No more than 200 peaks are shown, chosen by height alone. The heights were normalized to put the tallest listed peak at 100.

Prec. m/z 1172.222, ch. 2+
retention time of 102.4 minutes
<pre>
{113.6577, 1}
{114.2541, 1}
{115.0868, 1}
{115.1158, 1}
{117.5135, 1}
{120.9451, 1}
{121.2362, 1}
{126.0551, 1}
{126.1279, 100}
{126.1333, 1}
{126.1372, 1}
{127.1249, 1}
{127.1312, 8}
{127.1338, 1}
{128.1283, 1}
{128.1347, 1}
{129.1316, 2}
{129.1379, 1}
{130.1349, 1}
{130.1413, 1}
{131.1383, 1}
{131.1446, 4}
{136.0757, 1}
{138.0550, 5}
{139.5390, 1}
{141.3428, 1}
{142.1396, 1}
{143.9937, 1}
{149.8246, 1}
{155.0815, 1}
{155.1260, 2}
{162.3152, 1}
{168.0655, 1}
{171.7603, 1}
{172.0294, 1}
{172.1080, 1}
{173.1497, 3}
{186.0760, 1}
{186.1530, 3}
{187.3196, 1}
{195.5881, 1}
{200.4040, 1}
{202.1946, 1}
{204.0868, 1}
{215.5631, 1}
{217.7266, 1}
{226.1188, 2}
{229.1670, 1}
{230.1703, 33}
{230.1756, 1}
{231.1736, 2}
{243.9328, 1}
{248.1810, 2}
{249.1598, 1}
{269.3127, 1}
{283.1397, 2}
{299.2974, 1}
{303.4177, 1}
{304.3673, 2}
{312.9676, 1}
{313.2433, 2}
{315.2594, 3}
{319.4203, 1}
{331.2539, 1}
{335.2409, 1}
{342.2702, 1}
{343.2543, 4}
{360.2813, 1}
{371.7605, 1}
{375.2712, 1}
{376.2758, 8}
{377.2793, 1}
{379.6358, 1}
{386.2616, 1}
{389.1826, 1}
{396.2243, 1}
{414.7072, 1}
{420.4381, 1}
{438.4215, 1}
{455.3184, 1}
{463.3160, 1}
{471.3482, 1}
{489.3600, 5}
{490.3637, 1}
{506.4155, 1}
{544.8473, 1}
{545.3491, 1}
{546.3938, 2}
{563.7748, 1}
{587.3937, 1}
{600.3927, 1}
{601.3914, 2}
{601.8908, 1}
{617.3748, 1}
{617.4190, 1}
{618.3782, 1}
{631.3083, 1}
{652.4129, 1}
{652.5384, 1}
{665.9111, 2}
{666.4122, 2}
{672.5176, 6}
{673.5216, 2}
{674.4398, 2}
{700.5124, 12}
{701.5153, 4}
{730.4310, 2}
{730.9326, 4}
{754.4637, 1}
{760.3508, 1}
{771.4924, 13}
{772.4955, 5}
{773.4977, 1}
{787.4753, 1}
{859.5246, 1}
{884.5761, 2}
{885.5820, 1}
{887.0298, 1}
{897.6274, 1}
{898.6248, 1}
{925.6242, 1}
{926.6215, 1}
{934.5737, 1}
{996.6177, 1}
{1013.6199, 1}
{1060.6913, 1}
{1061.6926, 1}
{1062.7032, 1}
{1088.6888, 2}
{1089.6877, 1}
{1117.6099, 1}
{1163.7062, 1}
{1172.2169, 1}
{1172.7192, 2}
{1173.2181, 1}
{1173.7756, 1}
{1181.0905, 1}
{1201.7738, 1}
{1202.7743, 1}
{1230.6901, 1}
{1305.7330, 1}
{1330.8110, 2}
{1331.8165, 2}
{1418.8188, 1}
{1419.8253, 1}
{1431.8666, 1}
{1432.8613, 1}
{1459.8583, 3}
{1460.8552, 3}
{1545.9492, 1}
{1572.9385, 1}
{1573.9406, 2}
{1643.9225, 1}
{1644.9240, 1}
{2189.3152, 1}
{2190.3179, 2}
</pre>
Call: (+229.16)-LK(+229.16)PQYLEELPGQLK(+229.16) - confident, 99%
Elemental formula: C101[13C]12H186N21[15N]3O28
Intensity explained: 83%
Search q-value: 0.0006
Species: Homo sapiens
Observed mass: 2342.429 Da
Annotated peaks: [(376.2758, "y1"), (489.3600, "y2"), (617.4190, "y3"), (674.4398, "y4"), (771.4924, "y5"), (884.5761, "y6"), (1013.6199, "y7"), (1418.8188, "y10"), (1643.9225, "y12"), (343.2543, "b1"), (700.5124, "b2"), (925.6242, "b4"), (1088.6888, "b5"), (1201.7738, "b6"), (1330.8110, "b7"), (665.9111, "b7^2"), (1459.8583, "b8"), (730.4310, "b8^2"), (1572.9385, "b9"), (471.3482, "y2-H2O"), (600.3927, "y3-NH3"), (754.4637, "y5-NH3"), (315.2594, "a1"), (672.5176, "a2"), (897.6274, "a4"), (1060.6913, "a5"), (1173.7756, "a6"), (1431.8666, "a8"), (1163.7062, "parent-NH3^2"), (1172.2169, "parent^2"), (155.0815, "internal-PG"), (226.1188, "internal-PQ"), (283.1397, "internal-PGQ"), (389.1826, "internal-PQY"), (396.2243, "internal-LPGQ"), (455.3184, "internal-K(+229.16)P"), (631.3083, "internal-PQYLE"), (760.3508, "internal-PQYLEE"), (136.0757, "immonium Y"), (230.1703, "intact tag"), (126.1279, "tag reporter"), (126.1333, "tag reporter"), (127.1249, "tag reporter"), (127.1312, "tag reporter"), (127.1338, "tag reporter"), (128.1283, "tag reporter"), (128.1347, "tag reporter"), (129.1316, "tag reporter"), (129.1379, "tag reporter"), (130.1349, "tag reporter"), (130.1413, "tag reporter"), (131.1383, "tag reporter"), (131.1446, "tag reporter"), (231.1736, "intact tag+i"), (377.2793, "y1+i"), (490.3637, "y2+i"), (666.4122, "b7^2+i"), (673.5216, "a2+i"), (701.5153, "b2+i"), (730.9326, "b8^2+i"), (772.4955, "y5+i"), (773.4977, "y5+2i"), (885.5820, "y6+i"), (898.6248, "a4+i"), (926.6215, "b4+i"), (1061.6926, "a5+i"), (1062.7032, "a5+2i"), (1089.6877, "b5+i"), (1172.7192, "parent^2+i"), (1173.2181, "parent^2+2i"), (1202.7743, "b6+i"), (1331.8165, "b7+i"), (1419.8253, "y10+i"), (1432.8613, "a8+i"), (1460.8552, "b8+i"), (1573.9406, "b9+i"), (1644.9240, "y12+i")]

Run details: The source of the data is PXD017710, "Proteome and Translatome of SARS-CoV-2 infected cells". Sample from Homo sapiens. Cleaved with trypsin. Fragmentation by HCD; spectra measured on Q Exactive HF.